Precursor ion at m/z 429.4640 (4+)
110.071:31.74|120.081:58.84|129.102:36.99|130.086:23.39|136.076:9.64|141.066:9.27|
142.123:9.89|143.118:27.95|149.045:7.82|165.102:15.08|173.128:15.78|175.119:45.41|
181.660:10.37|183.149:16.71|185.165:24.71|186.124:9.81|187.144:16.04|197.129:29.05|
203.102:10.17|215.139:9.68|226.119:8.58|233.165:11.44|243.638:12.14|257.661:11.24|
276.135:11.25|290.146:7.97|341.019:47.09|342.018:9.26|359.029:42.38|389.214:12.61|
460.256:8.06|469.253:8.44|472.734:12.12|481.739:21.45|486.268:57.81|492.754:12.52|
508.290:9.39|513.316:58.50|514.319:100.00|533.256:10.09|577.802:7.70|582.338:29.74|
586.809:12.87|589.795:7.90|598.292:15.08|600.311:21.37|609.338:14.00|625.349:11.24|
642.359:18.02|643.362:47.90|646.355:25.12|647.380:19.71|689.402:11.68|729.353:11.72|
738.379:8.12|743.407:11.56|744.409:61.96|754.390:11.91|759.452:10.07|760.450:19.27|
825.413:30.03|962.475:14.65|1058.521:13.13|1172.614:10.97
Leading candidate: LFQMHSNKENPVDR (prob. 0.99)
Modified residues: none
Chemical formula: C73H115N23O23S
Theoretical neutral mass: 1713.8257 Da
Protein match: Elongation factor G (fusA, P9WNM7)
Position in protein: 360-373
Observed mass: 1713.827 Da
Order not fixed by the main ion series: L1-Q3, S6-K8, P11-V12
Peak annotations: {"y1": 175.119, "y2": 290.146, "y4": 486.268, "y4^2": 243.638, "y5": 600.311, "y6": 729.353, "y9": 1058.521, "y10^2": 598.292, "b3": 389.214, "a2": 233.165, "Imm-H": 110.071, "Imm-F": 120.081}

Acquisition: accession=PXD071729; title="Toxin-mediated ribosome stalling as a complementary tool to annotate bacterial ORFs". Organism: Mycobacterium tuberculosis H37Rv. Proteins were proteolysed with trypsin. MS/MS acquired on Orbitrap Eclipse.